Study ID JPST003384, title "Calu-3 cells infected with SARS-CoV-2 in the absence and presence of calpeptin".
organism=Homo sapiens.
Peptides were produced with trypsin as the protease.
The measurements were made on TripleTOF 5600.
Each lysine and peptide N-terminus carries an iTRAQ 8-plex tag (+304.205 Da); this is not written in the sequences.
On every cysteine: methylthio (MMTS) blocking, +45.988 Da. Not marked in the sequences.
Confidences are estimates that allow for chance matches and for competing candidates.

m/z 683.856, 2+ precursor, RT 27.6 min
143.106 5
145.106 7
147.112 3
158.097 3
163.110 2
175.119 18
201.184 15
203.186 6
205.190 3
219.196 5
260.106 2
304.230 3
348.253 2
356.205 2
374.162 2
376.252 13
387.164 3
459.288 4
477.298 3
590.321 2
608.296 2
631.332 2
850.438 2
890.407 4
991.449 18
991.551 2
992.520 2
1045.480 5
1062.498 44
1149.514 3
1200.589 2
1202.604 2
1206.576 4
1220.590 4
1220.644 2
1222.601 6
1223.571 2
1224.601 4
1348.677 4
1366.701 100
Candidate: ATMQNLNDR
Confidence in the match: 99%
Calculated mass: 1365.6978 Da
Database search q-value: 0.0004
Ions assigned:
143.106 5 unknown
145.106 7 unknown
147.112 3 unknown
158.097 3 unknown
163.110 2 unknown
175.119 18 y1
201.184 15 unknown
203.186 6 unknown
205.190 3 unknown
219.196 5 unknown
260.106 2 unknown
304.230 3 unknown
348.253 2 a1
356.205 2 unknown
374.162 2 unknown
376.252 13 b1
387.164 3 y3-NH3
459.288 4 b2-H2O
477.298 3 b2
590.321 2 b3-H2O
608.296 2 unknown
631.332 2 unknown
850.438 2 b5
890.407 4 y7
991.449 18 y8
991.551 2 unknown
992.520 2 unknown
1045.480 5 unknown
1062.498 44 unknown
1149.514 3 unknown
1200.589 2 unknown
1202.604 2 unknown
1206.576 4 unknown
1220.590 4 unknown
1220.644 2 unknown
1222.601 6 unknown
1223.571 2 unknown
1224.601 4 unknown
1348.677 4 unknown
1366.701 100 precursor